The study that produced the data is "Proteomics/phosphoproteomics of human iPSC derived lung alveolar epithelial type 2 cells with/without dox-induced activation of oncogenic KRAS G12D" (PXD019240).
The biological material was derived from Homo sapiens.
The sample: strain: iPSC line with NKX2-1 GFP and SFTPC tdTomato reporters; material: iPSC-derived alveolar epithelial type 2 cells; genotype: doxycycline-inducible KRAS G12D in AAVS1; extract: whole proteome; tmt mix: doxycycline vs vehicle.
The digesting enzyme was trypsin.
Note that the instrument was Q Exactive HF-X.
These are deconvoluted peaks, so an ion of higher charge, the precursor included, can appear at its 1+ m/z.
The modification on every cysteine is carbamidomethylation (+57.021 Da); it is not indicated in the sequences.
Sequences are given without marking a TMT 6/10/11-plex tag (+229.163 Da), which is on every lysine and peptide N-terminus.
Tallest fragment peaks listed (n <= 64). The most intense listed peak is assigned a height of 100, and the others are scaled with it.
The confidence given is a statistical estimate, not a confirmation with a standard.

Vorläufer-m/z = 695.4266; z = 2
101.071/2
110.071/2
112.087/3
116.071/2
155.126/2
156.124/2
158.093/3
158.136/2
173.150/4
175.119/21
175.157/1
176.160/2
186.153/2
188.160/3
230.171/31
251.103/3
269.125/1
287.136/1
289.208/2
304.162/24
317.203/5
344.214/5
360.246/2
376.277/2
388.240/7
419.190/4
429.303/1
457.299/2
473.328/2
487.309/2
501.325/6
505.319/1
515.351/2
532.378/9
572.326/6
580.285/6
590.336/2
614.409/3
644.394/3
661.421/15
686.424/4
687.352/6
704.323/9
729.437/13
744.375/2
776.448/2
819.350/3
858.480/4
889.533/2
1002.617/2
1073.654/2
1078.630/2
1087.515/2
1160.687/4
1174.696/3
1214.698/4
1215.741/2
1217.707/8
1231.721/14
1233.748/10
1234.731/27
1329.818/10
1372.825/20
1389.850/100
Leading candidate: SALLDEKR
P(correct): 99%
Competing matches: none
Mods: only the fixed ones
Monoisotopic mass: 1388.8393 Da
Cleavages seen: 7 of 7
Protein match: Myosin-10 (MYH10, P35580)
Stretches of unproven order: none
Annotated peaks:
ion	m/z
imm(R-NH3)	112.087
y1-NH3	158.093
y1	175.119
intact tag	230.171
a1	289.208
b1	317.203
a2	360.246
b2	388.240
a3	473.328
b3	501.325
y2-NH3	515.351
y2	532.378
b4	614.409
y3-NH3	644.394
y3	661.421
prec-H2O++	686.424
b5	729.437
y4	776.448
b6	858.480
y5	889.533
y6	1002.617
y7	1073.654
b7	1215.741
prec	1389.850